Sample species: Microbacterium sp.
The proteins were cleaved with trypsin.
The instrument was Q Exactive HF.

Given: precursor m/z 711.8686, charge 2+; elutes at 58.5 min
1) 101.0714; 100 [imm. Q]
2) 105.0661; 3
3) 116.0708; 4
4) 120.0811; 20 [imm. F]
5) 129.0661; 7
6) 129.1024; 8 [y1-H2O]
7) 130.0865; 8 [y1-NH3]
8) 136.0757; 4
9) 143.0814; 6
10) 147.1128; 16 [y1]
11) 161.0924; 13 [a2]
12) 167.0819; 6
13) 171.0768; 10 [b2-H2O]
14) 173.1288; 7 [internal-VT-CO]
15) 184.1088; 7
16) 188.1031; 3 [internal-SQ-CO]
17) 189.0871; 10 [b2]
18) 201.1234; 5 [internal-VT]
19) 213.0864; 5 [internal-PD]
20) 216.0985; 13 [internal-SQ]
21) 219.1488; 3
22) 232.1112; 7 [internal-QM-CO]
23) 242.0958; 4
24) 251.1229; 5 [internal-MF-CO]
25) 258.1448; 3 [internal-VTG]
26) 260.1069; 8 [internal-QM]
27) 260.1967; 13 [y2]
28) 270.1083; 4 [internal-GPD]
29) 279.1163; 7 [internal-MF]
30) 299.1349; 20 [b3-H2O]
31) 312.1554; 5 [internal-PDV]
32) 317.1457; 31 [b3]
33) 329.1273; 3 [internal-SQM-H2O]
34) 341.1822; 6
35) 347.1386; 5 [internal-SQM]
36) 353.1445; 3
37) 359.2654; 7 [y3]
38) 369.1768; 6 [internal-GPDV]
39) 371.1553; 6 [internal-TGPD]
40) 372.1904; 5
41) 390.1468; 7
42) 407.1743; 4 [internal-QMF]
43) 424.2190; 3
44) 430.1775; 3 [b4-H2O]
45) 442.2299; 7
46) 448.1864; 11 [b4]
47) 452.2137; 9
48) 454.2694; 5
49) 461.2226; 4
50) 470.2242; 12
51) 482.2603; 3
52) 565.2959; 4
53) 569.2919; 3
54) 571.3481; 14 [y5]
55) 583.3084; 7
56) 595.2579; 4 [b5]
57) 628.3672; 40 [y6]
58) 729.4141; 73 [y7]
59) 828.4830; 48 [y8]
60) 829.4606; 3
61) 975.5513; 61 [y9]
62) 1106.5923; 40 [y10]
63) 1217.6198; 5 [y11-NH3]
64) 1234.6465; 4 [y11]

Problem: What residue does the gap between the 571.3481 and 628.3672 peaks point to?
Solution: They sit 57.0191 apart, and that matches glycine (G) (residue mass 57.0215).

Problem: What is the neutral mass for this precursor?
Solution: Neutral mass = 2 × (m/z − 1.00728) = 1421.723 Da.

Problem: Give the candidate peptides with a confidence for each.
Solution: TSQMFVTGPDVIK (99%)